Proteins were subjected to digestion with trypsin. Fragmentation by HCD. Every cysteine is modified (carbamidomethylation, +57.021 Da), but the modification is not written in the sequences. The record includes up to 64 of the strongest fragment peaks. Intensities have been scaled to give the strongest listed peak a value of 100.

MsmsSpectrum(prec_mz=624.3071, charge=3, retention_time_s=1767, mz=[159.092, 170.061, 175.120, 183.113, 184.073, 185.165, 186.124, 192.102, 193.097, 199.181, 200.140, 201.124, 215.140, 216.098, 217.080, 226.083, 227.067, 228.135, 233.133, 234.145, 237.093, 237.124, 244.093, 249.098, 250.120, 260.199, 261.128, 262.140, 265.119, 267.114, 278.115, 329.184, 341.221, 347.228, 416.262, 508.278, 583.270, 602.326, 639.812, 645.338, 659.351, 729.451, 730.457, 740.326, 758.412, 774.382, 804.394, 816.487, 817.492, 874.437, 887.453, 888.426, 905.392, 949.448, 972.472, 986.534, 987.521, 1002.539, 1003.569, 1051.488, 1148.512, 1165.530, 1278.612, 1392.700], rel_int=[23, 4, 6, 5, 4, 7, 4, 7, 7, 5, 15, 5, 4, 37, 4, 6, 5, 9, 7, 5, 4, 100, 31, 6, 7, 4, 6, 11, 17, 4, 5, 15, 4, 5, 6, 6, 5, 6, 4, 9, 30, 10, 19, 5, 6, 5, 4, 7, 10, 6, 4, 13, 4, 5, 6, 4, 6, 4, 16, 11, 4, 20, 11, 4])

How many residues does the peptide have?
15 amino acid residues.

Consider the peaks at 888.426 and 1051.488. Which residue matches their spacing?
Peak-to-peak difference 163.062; matches tyrosine (Y), residue mass 163.063.

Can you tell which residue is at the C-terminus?
Lysine, K.

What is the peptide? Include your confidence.
TYTNLLNYNEHFVDK - 99%

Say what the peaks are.
237.12 → a(2)+
262.14 → y(2)+
265.12 → b(2)+
329.18 → int(TNL)
341.22 → int(NLL)
508.28 → y(4)+
583.27 → y(9)++
639.81 → y(10)++
645.34 → y(5)+
774.38 → y(6)+
888.43 → y(7)+
1051.49 → y(8)+
1148.51 → y(9)-NH3+
1165.53 → y(9)+
1278.61 → y(10)+